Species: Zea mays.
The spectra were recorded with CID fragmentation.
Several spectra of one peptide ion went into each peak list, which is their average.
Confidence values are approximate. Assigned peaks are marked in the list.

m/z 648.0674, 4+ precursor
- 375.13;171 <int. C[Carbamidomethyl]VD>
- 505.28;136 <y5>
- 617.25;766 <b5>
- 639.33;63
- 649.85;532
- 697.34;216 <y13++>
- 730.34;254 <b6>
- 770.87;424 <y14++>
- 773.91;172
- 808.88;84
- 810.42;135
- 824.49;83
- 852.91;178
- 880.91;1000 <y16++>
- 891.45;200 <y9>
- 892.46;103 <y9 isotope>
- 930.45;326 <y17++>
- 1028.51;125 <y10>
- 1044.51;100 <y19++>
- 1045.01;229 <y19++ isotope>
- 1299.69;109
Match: IEC[Carbamidomethyl]VDIVGYFIDHHGTEVGGLMK (probable)
Calculated monoisotopic mass: 2588.2403 Da
Intensity explained: 75%
Residues whose order the peaks leave open: I1-V4, G8-Y9, I11-H13, G15-V18, G19-K23